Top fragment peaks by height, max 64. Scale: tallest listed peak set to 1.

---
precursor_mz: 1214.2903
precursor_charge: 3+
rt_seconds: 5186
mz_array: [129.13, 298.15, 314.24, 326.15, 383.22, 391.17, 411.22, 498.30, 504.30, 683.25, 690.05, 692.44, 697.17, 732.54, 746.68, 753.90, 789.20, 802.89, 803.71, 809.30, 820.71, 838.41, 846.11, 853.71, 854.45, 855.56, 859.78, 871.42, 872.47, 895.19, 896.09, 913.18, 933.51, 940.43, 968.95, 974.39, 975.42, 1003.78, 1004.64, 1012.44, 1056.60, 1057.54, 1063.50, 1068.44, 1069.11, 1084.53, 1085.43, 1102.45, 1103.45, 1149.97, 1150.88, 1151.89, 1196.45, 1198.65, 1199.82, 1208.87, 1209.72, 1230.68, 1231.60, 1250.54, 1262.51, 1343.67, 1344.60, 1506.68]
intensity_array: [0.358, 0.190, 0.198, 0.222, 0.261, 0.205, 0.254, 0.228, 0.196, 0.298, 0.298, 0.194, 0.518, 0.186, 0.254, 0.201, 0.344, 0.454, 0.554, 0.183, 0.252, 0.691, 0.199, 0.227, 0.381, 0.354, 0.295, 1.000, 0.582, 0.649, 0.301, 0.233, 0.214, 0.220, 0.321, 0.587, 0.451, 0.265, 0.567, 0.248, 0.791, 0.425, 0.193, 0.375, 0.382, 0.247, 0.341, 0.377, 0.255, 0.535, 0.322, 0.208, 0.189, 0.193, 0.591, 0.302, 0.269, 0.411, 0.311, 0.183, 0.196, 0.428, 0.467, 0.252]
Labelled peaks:
y3: 383.22
y4: 498.30
y5++: 314.24
y7: 871.42
y8: 974.39
y9: 1102.45
y10: 1230.68
y11: 1343.67
y12: 1506.68
y12++: 753.90
b3: 391.17
b4: 504.30
b8: 933.51
b12++: 697.17
b13++: 746.68
b14++: 802.89
b15++: 859.78
b16++: 895.19
b17++: 968.95
b19++: 1068.44
b20++: 1149.97
y1-H2O: 129.13
y9-NH3: 1085.43
b9-NH3: 1063.50
b11-NH3: 1262.51
y9-H2O or y28+++: 1084.53
y7 isotope: 872.47
y8 isotope: 975.42
y9 isotope: 1103.45
y10 isotope: 1231.60
Ranking: {"FKDLGEENFKALVLIAFAQYLQQCPFEDHVK": "99%"}
Modified residues: none
Elemental formula: C170H254N40O47S
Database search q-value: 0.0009
Protein match: Albumin (ALB, P02768)
Protein positions: 35-65
Measured neutral mass: 3639.849 Da

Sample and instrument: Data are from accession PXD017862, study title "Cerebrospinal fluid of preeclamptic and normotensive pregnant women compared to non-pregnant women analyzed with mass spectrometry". The sample analysed here came from Homo sapiens. CSF (1 mL) taken before anesthetic administration, centrifuged within one hour, stored at -80 °C; label-free LC-MS/MS on an Orbitrap Fusion Lumos. Peptides were generated by digestion with trypsin. MS/MS on Orbitrap Fusion Lumos, fragmentation by HCD. The fragment scans are low resolution (about ±0.5 m/z).